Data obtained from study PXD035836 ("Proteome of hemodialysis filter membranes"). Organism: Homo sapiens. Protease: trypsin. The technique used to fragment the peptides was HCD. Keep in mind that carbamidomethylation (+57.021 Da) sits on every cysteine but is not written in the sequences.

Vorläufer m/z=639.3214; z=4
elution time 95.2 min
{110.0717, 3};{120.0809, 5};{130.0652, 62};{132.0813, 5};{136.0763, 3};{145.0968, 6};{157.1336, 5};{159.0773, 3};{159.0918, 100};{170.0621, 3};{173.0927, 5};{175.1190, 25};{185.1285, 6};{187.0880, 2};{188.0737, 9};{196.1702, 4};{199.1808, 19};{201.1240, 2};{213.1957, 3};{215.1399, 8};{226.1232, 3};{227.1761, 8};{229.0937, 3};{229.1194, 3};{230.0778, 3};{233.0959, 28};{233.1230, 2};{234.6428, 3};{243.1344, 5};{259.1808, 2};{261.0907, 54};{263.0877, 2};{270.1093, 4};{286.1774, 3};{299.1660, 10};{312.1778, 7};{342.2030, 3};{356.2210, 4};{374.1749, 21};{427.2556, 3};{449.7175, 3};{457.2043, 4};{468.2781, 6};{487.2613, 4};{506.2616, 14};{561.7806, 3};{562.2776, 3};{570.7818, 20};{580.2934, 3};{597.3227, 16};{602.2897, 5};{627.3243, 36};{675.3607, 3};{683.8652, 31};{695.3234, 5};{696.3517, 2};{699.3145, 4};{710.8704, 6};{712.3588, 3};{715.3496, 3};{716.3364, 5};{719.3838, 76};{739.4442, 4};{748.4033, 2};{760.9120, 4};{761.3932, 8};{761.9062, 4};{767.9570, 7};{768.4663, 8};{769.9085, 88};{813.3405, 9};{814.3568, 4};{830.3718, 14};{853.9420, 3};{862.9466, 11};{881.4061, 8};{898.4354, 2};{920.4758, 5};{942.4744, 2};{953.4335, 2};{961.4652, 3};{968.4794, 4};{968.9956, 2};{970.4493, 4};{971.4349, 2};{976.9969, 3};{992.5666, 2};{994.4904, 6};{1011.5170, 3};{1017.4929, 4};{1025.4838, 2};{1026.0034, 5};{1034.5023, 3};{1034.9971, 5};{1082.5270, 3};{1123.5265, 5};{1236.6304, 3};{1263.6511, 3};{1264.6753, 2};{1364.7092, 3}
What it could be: {"MEILDNNWTALLELWDERHR": 0.99}
Modifications: none
Calculated mass: 2553.2434 Da
Bond coverage: 18 of 19
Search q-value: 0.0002
Organism: Homo sapiens
Explained peaks:
mz,ion
110.0717,imm. H
145.0968,internal TA-CO
157.1336,internal AL-CO
159.0918,imm. W
173.0927,internal TA
175.1190,y1
185.1285,internal AL
199.1808,internal IL-CO
201.1240,internal LD-CO
215.1399,internal EI-CO
227.1761,internal IL
229.0937,internal NN
229.1194,internal LD
230.0778,internal DN
233.0959,a2
234.6428,y3++
243.1344,internal EI
261.0907,b2
286.1774,internal TAL
299.1660,y4++
312.1778,y2
342.2030,internal ILD
356.2210,internal EIL
374.1749,b3
427.2556,internal ALLE
449.7175,y6++
457.2043,internal LDNN
468.2781,y3
487.2613,b4
506.2616,y7++
561.7806,y8-H2O++
562.2776,y8-H2O++ isotope
570.7818,y8++
580.2934,y4-NH3
597.3227,y4
602.2897,b5
627.3243,y9++
675.3607,y10-NH3++
683.8652,y10++
695.3234,y5-NH3
710.8704,y11-NH3++
712.3588,y5
716.3364,b6
719.3838,y11++
760.9120,y12-H2O++
761.3932,y12-NH3++
769.9085,y12++
813.3405,b7-NH3
830.3718,b7
853.9420,y13-H2O++
862.9466,y13++
881.4061,y6-NH3
898.4354,y6
968.4794,y15-NH3++
976.9969,y15++
994.4904,y7-NH3
1011.5170,y7
1026.0034,y16-NH3++
1034.5023,y16++
1034.9971,y16++ isotope
1082.5270,y17-NH3++
1123.5265,y8-NH3